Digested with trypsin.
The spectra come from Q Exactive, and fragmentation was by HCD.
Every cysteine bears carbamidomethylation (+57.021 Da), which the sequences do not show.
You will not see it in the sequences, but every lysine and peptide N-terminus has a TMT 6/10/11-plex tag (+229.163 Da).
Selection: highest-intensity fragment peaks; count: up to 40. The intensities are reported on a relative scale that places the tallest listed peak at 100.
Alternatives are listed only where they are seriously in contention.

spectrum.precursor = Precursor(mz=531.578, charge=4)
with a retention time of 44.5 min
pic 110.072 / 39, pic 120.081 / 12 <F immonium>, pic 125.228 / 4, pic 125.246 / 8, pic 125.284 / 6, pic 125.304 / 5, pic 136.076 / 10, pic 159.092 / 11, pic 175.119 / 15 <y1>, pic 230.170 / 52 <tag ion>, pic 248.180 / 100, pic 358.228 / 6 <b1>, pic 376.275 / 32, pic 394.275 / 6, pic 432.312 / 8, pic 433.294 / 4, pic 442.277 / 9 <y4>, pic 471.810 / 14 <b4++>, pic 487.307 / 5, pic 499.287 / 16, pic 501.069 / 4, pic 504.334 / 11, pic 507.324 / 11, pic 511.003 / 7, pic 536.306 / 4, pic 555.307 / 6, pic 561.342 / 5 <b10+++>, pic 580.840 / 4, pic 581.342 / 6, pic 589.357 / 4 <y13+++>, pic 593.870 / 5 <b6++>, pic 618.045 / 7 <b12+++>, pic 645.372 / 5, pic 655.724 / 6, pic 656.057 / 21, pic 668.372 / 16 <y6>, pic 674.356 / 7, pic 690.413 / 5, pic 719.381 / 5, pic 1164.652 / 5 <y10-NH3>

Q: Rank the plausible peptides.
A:
1. QVQKPFLRPELGPR, probability 99%

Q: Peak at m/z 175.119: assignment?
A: m/z 175.119 is labelled y1, which refers to the last residue (R), charge 1+.

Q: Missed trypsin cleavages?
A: Zero missed sites.

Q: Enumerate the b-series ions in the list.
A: b1, b4, b6, b10 and b12.